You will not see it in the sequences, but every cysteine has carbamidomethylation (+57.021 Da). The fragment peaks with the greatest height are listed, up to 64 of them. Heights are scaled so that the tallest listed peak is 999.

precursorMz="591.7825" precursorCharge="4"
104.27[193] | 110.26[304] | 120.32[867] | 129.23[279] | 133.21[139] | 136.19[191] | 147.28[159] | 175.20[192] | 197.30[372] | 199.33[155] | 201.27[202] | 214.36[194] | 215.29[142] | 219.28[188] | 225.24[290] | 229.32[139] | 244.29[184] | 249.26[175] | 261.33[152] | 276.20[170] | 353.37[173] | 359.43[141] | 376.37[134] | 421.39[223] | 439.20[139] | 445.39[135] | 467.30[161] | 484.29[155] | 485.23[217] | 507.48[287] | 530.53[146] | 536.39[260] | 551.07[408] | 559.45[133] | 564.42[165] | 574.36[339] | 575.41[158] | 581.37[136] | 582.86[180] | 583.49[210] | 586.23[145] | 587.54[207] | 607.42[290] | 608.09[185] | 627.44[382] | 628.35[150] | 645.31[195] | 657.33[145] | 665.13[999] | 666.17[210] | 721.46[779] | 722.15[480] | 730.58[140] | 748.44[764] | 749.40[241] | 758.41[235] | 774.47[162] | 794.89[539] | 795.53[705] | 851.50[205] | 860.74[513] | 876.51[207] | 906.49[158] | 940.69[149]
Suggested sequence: QLGADCMFLDISHKPDDFVR
Certainty: confident, 99%
Other candidates: -
Mods: only the fixed ones
Monoisotopic mass: 2363.1038 Da
Precursor error: -1.2 ppm
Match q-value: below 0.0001
Precursor neutral mass: 2363.101 Da
Order not fixed by the main ion series: Q1-D5, P15-D16, F18-V19
Ions assigned: 104.27 [Imm-M] | 110.26 [Imm-H] | 120.32 [Imm-F] | 175.20 [y1] | 225.24 [b2-NH3] | 421.39 [y3] | 467.30 [b5-H2O] | 485.23 [b5] | 507.48 [y8^2] | 536.39 [y4] | 551.07 [y9^2] | 574.36 [y14^3] | 587.54 [precursor-H2O^4] | 607.42 [y10^2] | 627.44 [y15^3 or b6-H2O] | 645.31 [b6] | 665.13 [y11^2] | 721.46 [y12^2] | 748.44 [y6] | 749.40 [y6+i] | 758.41 [b7-H2O] | 794.89 [y13^2] | 860.74 [y14^2] | 876.51 [y7] | 940.69 [y15^2]

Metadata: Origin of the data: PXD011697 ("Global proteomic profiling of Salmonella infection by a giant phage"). Experimental condition: organism: Salmonella enterica serovar Typhimurium; material: cells; medium: M9CA medium with glucose. Enzymatic digestion was performed using trypsin. Instrument | Orbitrap Fusion Lumos. The fragment scans are low resolution (about ±0.5 m/z).